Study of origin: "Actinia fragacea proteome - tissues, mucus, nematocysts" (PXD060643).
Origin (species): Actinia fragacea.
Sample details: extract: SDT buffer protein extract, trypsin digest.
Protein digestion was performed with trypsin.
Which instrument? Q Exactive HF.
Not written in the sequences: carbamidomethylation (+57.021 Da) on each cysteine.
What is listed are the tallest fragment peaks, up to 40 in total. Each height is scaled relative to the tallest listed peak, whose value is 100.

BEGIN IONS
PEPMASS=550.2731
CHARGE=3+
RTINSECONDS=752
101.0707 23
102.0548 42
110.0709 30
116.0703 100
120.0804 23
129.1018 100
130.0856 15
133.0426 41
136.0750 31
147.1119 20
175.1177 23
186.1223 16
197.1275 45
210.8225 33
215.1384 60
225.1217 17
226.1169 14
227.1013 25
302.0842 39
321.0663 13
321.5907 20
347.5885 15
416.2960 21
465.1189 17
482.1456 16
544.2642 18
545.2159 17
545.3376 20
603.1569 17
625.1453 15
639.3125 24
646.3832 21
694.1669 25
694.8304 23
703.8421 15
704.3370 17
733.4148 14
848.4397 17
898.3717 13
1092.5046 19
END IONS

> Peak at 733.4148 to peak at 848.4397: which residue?
The distance between the peaks is 115.0249, which fits the residue mass of aspartate (D), 115.0269.

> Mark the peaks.
y1 (147.11), y3 (416.30), y4 (545.34), y5 (646.38), y6 (733.41), y7 (848.44), y9 (1092.50), y11^2+ (639.31), y12^2+ (703.84), y1-H2O (129.10), y1-NH3 (130.09), y12-H2O^2+ (694.83), b2-H2O (225.12), b8-H2O (898.37), a1 (102.05), a2 (215.14), precursor-H2O^3+ (544.26)

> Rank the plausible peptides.
ELEGKDEDSTEIRK (confidence 0.99)

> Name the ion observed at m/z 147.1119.
m/z 147.1119 is assigned as y1, that is, the last residue (K), charge 1+.

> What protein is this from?
Major antigen-like (LOC116302483, A0A6P8IMP2, Actinia tenebrosa), residues 900 to 913.